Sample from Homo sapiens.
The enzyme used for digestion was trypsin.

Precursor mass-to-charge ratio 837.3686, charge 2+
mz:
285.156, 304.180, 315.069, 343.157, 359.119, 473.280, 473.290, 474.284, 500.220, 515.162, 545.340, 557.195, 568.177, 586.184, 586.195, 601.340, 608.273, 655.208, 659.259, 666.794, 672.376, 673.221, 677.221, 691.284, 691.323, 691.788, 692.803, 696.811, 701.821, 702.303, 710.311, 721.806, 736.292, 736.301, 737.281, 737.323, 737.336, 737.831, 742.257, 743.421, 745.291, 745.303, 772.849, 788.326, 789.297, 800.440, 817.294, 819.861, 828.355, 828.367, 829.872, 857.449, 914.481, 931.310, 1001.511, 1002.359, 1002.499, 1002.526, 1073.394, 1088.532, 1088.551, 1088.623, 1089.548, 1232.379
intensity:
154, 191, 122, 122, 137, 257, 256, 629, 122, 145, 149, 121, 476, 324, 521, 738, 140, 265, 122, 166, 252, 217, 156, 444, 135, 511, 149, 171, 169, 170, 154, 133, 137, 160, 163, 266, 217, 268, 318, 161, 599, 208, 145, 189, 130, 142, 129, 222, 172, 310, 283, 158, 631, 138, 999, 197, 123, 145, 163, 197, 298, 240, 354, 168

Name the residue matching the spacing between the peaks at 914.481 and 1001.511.
Peak-to-peak difference 87.030; matches serine (S), residue mass 87.032.

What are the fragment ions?
473.28: y(5)
601.34: y(7) +GA
672.38: y(8) +A
743.42: y(9) +A
800.44: y(10) +G
857.45: y(11) +G
914.48: y(12) +G
1001.51: y(13) +S
1088.55: y(14) +S
701.82: y(16)^2+ +AY[+79.9663]
737.32: y(17)^2+ +A
772.85: y(18)^2+ +A
343.16: b(4)
586.20: b(5) +Y[+79.9663]
673.22: b(6) +S
931.31: b(10)
1002.36: b(11) +A
1073.39: b(12) +A
692.80: y(16)-H2O^2+
568.18: b(5)-H2O
655.21: b(6)-H2O
742.26: b(7)-H2O
828.37: p-H2O^2+
1089.55: y(14) 13C

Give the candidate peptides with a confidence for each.
EAAAY[+79.9663]SSGGGAAGAGLAGR
Assignment confidence: 99%